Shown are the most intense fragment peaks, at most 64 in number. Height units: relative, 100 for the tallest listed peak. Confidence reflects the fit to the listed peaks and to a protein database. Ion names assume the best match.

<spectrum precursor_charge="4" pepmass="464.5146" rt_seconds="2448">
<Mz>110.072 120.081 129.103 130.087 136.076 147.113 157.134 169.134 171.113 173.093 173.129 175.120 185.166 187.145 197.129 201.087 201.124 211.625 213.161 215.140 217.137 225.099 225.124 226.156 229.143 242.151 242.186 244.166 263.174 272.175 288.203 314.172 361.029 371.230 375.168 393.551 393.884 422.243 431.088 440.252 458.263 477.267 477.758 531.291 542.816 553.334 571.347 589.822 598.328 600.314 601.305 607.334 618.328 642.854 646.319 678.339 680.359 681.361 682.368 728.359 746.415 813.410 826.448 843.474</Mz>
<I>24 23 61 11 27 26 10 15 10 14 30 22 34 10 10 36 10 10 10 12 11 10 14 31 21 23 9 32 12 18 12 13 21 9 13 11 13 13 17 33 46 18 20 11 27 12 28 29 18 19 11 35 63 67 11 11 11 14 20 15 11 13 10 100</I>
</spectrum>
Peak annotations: y1-18 (129.103), y1-17 (130.087), imm(Y) (136.076), y1 (147.113), AE-28 internal (173.093), SI-28 internal (173.129), AE internal (201.087), SI internal (201.124), y2-18 (226.156), LQ internal (242.151), b2 (242.186), y2 (244.166), IAE internal (314.172), b3 (371.230), PYN internal (375.168), y7^2 (422.243), b4-18 (440.252), b4 (458.263), y8-17^2 (477.758), y9^2 (542.816), b5-18 (553.334), b5 (571.347), y10-18^2 (598.328), PKPYN internal (600.314), y5-17 (601.305), y10^2 (607.334), y5 (618.328), y11^2 (642.854), y7-17 (826.448), y7 (843.474)
Hits: {"KIESIAELQPKPYNPK": "almost certain, 99%"}
Modified residues: none
Molecular formula: C85H139N21O25
Error: +2.3 ppm
Bonds covered: 10 of 15
From protein: SLIT and NTRK-like protein 5 (SLITRK5, O94991)
Organism: Homo sapiens
Measured neutral mass: 1854.029 Da

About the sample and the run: The sample was taken from Homo sapiens. For digestion, trypsin was used. These are HCD spectra.